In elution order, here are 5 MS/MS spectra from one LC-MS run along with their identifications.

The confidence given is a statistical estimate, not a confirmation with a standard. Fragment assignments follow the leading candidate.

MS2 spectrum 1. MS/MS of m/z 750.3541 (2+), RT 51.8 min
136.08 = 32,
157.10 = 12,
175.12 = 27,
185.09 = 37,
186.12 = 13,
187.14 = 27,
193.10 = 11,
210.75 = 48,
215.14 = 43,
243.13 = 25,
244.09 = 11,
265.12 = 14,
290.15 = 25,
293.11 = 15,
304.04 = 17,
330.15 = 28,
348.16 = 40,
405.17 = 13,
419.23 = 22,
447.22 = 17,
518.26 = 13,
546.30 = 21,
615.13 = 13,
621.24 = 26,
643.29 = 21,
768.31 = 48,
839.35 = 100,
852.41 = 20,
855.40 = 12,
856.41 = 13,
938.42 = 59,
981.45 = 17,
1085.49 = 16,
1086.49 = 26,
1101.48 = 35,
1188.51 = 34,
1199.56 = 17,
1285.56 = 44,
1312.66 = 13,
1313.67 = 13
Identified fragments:
175.12	y1+ +R
290.15	y2+ +D
405.17	y3+ +D
621.24	y5+ +TD
768.31	y6+ +F
839.35	y7+ +A
938.42	y8+ +V
1101.48	y9+ +Y
1188.51	y10+ +S
1285.56	y11+ +P
643.29	y11++
215.14	b2+ +IT
187.14	a2+
157.10	int PS-CO
185.09	int PS
330.15	int PSY-H2O
348.16	int PSY
419.23	int VAFT
447.22	int PSYV
518.26	int PSYVA
136.08	imm. Y
Suggested sequence: ITPSYVAFTDDDR (high)
Modifications: none; Chemical formula: C66H98N16O24; Mass error: -0.2 ppm; Neutral mass: 1498.694 Da

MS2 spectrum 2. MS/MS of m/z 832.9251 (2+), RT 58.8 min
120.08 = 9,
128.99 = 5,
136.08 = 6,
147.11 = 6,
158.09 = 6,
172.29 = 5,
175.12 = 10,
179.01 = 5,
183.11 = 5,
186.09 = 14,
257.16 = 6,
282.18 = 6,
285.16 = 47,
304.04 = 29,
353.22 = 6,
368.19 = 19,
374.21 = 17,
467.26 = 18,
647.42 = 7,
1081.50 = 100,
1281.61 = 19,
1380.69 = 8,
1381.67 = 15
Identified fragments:
175.12	y1+ +R
374.21	y3+ +AQ
1081.50	y9+
1281.61	y11+ +TV
1380.69	y12+ +V
186.09	b2+ +NA
285.16	b3+ +V
467.26	b5-H2O+
158.09	a2+
257.16	a3+
120.08	imm. F
136.08	imm. Y
Suggested sequence: NAVVTVPAYFNDAQR (fairly high)
Modifications: none; Chemical formula: C74H113N21O23; Mass error: +2.3 ppm; Neutral mass: 1663.836 Da

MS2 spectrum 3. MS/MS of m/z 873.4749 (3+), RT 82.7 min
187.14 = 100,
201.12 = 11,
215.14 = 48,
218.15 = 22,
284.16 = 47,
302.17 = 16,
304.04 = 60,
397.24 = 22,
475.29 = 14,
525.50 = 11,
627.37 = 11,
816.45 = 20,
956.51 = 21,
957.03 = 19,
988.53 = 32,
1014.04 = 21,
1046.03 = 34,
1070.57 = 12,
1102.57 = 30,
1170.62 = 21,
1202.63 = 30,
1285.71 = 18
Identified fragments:
218.15	y2+ +AK
475.29	y5+ +GTV
816.45	y8+ +NNL
1285.71	y12+
988.53	y19++
1046.03	y20++ +D
1102.57	y21++ +I
1202.63	y23++ +SI
215.14	b2+ +TL
302.17	b3+ +S
201.12	y2-NH3+
1014.04	y20-CH4SO++
284.16	b3-H2O+
397.24	b4-H2O+
187.14	a2+
Suggested sequence: TLSIIDSGIGM(+15.99)TKQDLINNLGTVAK (fairly high)
Modifications: oxidation on M11; Chemical formula: C112H196N30O39S; Mass error: +1.2 ppm; Neutral mass: 2617.403 Da

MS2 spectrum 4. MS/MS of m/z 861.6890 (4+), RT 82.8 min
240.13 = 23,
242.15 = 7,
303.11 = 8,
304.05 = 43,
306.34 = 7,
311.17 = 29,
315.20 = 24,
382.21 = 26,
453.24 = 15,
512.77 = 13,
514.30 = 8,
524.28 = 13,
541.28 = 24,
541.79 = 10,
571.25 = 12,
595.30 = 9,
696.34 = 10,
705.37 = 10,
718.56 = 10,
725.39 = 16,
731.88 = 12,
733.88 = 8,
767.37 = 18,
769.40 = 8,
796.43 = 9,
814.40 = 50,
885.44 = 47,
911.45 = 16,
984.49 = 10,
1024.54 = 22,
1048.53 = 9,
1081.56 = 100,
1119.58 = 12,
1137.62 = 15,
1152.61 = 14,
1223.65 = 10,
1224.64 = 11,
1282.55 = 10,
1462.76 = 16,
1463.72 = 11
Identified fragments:
315.20	y3+ +PAK
514.30	y6+ +GAA
814.40	y10+
885.44	y11+ +A
1081.56	y13+ +PV
541.28	y13++
1152.61	y14+ +A
1223.65	y15+ +A
1462.76	y18+ +PAA
731.88	y18++
725.39	b7+
796.43	b8+ +A
911.45	b9+ +D
1024.54	b10+ +L
1137.62	b11+ +I
1224.64	b12+ +S
240.13	int AAP
242.15	int LQ
303.11	int AC(+57.02)A
311.17	int AAAP
382.21	int PAAAA
Suggested sequence: ALQGQNIADLISNAGAC(+57.02)AAAAPAAAAPVAGGDAGAAPAK (fairly high)
Modifications: carbamidomethylation on C17; Chemical formula: C145H239N45O50S; Mass error: +0.2 ppm; Neutral mass: 3442.727 Da

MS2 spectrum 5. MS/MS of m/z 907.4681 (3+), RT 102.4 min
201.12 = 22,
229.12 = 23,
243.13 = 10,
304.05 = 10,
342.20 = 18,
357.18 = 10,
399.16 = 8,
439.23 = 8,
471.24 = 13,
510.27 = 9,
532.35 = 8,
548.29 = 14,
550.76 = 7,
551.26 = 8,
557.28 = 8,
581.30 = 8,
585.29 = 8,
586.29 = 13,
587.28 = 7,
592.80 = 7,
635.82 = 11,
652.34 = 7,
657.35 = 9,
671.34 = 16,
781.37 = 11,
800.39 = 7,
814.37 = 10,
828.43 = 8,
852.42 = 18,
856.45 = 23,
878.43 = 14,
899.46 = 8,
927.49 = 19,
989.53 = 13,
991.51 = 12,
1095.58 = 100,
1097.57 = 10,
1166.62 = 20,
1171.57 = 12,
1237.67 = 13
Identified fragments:
657.35	y7+
856.45	y10+ +GAA
927.49	y11+ +A
1095.58	y13+ +PA
548.29	y13++
1166.62	y14+ +A
1237.67	y15+ +A
229.12	b2+ +DI
342.20	b3+ +L
471.24	b4+ +E
585.29	b5+ +N
1171.57	b11+
201.12	a2+
243.13	int LE
357.18	int LEN
439.23	int PAAGAA
587.28	int PEAFAA
Suggested sequence: DILENPEAFAAVAAAAAPAAGAAAAAEAPK (fairly high)
Modifications: none; Chemical formula: C120H190N32O40; Mass error: +0.3 ppm; Neutral mass: 2719.382 Da

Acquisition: Organism: Toxoplasma gondii. The study characterizes a predicted protein phosphatase 2A complex (PP2A-2) and Daughter Cell Scaffold proteins needed for cytokinetic abscission in Toxoplasma gondii tachyzoites. Co-immunoprecipitation of epitope-tagged PP2A-A2 (myc) and PP2A-C2 (Ty) from conditional knockdown strains, with the parental DiCre strain as control, was analysed by mass spectrometry to find interacting partners, in one biological replicate; the soluble input fraction was also analysed. The digest was prepared with trypsin. The experiment used Q Exactive HF as its mass spectrometer.